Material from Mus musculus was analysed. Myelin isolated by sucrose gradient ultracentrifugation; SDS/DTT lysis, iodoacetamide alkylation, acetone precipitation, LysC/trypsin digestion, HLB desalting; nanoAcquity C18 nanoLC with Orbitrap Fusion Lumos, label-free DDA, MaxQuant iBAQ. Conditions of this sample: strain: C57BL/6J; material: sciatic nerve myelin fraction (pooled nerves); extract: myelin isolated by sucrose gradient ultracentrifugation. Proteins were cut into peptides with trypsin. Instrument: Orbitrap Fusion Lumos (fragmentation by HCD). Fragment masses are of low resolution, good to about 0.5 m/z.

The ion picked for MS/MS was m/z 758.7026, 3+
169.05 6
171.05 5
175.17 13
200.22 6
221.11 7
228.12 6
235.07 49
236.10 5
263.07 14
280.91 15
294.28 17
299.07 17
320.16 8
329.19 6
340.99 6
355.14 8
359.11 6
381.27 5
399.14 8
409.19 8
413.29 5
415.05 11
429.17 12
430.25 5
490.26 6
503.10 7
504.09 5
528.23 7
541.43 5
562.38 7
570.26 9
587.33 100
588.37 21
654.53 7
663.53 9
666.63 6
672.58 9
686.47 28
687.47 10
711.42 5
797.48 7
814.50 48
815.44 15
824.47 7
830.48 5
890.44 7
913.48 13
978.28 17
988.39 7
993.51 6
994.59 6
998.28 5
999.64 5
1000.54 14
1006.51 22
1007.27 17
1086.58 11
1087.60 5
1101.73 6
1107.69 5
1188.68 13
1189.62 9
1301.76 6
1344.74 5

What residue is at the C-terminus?
It is arginine (R).

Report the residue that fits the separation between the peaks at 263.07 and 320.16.
The peaks are 57.09 apart, matching glycine (G) with residue mass 57.02.

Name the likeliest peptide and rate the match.
DFGPGSQHFLSTSVQVPWER (confidence 0.99)

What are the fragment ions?
y4 at 587.33; a2 at 235.07; y6 at 814.50; y5 at 686.47; y18²⁺ at 1006.51; y4+i at 588.37; y17²⁺ at 978.28; y4²⁺ at 294.28; y6+i at 815.44; y8 at 1000.54; b2 at 263.07; y7 at 913.48; y1 at 175.17; y10 at 1188.68; b10 at 1086.58; y5+i at 687.47; b13-H2O²⁺ at 672.58; y4-NH3 at 570.26; y10+i at 1189.62; b4-H2O at 399.14; b3 at 320.16; y6-NH3 at 797.48; y9 at 1101.73; y11 at 1301.76; y3 at 490.26; b10+i at 1087.60

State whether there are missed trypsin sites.
Count: 0.